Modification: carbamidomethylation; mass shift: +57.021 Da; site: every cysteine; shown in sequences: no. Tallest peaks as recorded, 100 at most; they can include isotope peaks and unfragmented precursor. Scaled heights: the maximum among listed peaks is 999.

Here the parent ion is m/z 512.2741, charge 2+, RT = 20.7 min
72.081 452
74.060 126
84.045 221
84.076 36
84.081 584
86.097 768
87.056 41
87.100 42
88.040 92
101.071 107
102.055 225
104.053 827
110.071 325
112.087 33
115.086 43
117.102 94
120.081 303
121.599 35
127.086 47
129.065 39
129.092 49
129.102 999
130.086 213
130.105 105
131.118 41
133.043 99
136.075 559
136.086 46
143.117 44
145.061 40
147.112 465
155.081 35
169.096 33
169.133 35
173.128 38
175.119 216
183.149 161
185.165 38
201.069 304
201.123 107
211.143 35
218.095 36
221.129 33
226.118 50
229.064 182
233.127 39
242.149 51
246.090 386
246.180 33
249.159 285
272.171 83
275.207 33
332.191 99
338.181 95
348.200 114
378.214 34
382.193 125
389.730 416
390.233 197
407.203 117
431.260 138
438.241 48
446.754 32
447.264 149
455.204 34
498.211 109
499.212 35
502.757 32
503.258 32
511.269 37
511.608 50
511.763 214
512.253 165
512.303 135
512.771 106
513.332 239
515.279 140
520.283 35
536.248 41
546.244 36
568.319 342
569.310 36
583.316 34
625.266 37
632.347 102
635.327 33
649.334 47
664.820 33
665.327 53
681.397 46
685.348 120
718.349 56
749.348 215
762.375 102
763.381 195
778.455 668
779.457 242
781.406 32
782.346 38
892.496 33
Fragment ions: 72.08 [imm(V)], 84.05 [imm(Q-NH3)], 84.08 [imm(K-NH3)], 86.10 [imm(L/I)], 87.06 [imm(N)], 87.10 [imm(L/I) 13C], 101.07 [imm(Q)], 104.05 [imm(M)], 110.07 [imm(H)], 129.10 [y1-H2O], 130.09 [y1-NH3], 130.11 [y1-H2O 13C], 147.11 [y1], 183.15 [int. PI-CO], 211.14 [int. PI], 218.10 [a2], 229.06 [b2-NH3], 246.09 [b2], 332.19 [y3], 348.20 [int. PIH], 389.73 [y7²⁺], 390.23 [y7²⁺ 13C], 431.26 [y4], 438.24 [y8-NH3²⁺], 446.75 [y8²⁺], 568.32 [y5], 632.35 [int. PIHVGQ], 681.40 [y6], 778.46 [y7], 779.46 [y7 13C], 892.50 [y8]
Call: MNPIHVGQK
Confidence: very high
Alternative assignments: none
PTMs: none
Monoisotopic mass: 1022.5331 Da
Cleavages seen: 7 of 8
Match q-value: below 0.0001
Protein match: Enoyl reductase (ER) domain-containing protein (100120535, A0A7M7QYC9)
Residues: 161-169
Species: Nasonia vitripennis
Neutral mass: 1022.534 Da
Order not fixed by the main ion series: G7-Q8

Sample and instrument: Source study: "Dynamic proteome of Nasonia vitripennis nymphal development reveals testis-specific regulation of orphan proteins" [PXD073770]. Species: Nasonia vitripennis. The proteins had been digested by trypsin. MS/MS acquired on Q Exactive HF.